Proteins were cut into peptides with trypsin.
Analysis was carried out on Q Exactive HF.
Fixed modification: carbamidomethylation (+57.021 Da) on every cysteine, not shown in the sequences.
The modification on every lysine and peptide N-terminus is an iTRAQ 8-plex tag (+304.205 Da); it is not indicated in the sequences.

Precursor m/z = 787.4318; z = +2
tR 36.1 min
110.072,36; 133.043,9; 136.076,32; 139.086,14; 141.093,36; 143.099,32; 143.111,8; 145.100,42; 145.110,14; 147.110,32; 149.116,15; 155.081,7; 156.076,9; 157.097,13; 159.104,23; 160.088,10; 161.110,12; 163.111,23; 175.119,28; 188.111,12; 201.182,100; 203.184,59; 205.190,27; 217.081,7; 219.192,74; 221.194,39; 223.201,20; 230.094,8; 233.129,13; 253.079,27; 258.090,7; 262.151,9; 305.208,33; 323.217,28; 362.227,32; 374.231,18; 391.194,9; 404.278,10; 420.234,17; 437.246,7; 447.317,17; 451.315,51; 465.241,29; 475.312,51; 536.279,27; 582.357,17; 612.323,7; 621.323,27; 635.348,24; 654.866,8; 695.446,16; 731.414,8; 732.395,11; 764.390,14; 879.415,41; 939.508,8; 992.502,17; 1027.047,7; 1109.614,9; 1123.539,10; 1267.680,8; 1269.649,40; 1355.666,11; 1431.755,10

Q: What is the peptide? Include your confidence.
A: CAVEDIMK - 99%

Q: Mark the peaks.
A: 133.043: Imm-C(cam) | 437.246: a1 | 451.315: y1 | 465.241: b1 | 536.279: b2 | 582.357: y2 | 635.348: b3 | 695.446: y3 | 764.390: b4 | 879.415: b5 | 939.508: y5 | 992.502: b6 | 1109.614: y7 | 1123.539: b7

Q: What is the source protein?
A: Uncharacterized protein (C7M84_001080, A0A3R7PAK4), residues 997 to 1004.

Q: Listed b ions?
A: b1, b2, b3, b4, b5, b6 and b7.

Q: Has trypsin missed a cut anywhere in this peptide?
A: None.